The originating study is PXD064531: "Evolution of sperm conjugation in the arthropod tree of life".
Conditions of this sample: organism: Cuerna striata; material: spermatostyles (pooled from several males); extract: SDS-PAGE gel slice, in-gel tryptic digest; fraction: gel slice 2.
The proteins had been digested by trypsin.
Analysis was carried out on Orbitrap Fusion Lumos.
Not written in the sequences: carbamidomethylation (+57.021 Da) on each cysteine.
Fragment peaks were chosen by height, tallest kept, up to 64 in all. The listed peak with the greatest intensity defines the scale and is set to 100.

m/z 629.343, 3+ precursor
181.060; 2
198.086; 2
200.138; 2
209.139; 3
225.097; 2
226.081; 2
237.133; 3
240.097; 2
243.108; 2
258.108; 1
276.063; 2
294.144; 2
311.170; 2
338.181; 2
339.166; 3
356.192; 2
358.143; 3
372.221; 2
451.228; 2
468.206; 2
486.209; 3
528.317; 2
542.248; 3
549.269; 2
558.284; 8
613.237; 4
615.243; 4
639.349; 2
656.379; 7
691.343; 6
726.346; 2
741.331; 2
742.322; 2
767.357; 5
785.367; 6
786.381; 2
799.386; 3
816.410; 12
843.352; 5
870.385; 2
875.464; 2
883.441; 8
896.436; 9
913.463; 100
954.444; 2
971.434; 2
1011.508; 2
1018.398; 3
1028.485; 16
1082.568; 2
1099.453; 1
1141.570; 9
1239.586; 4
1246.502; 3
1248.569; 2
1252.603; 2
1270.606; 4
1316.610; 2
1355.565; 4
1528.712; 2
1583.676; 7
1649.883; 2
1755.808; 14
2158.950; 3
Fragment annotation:
200.138  y(2)-18
209.139  a(2)
237.133  b(2)
549.269  b(6)
558.284  y(5)
691.343  b(8)
786.381  y(7)
875.464  b(10)
883.441  y(8)
1082.568  y(10)
1649.883  y(17)
Candidate: HVSPAGAAIAKPLDPNEAK
Probability correct: 0.90
Formula: C83H136N24O26 | Calculated monoisotopic mass: 1885.0058 Da | Cleavages seen: 8 of 18 | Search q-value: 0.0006